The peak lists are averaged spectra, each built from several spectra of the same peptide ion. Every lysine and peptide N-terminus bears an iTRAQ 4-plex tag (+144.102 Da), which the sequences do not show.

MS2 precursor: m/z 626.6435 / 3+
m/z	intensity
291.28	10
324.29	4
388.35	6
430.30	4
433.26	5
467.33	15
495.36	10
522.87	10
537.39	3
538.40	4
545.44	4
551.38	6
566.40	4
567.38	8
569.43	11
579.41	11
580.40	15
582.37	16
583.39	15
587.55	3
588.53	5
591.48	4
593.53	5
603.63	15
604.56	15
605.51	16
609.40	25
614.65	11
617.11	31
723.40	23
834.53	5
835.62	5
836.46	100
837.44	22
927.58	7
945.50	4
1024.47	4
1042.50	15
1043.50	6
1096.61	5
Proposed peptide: TNTDFLPYN[+0.9840]GDGFK (prob. 90%)
Mods: deamidation on N9
Formula: C80[13C]6H124N18[15N]2O27
Calculated monoisotopic mass: 1876.9087 Da
Share of listed intensity explained: 46%
Bonds covered: 6 of 13
Protein match: Oxygen-evolving enhancer protein 2-1, chloroplastic (PSBP1, Q42029)
Residues: 91-104
Organism: Arabidopsis thaliana
Order taken from the database: T1-F5, N9-D11, G12-F13
Peak annotations:
291.28	10	y1
324.29	4	none
388.35	6	none
430.30	4	none
433.26	5	a3
467.33	15	b7++
495.36	10	y3
522.87	10	none
537.39	3	none
538.40	4	none
545.44	4	none
551.38	6	none
566.40	4	none
567.38	8	none
569.43	11	y9-H2O++
579.41	11	none
580.40	15	none
582.37	16	none
583.39	15	none
587.55	3	none
588.53	5	none
591.48	4	none
593.53	5	none
603.63	15	none
604.56	15	none
605.51	16	none
609.40	25	none
614.65	11	none
617.11	31	none
723.40	23	b5
834.53	5	none
835.62	5	none
836.46	100	b6
837.44	22	b6 isotope
927.58	7	none
945.50	4	y7
1024.47	4	none
1042.50	15	y8
1043.50	6	y8 isotope
1096.61	5	b8

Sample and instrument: Taxon: Arabidopsis thaliana. Fragmentation mode: CID. MS2 resolution: low (0.5 m/z tolerance).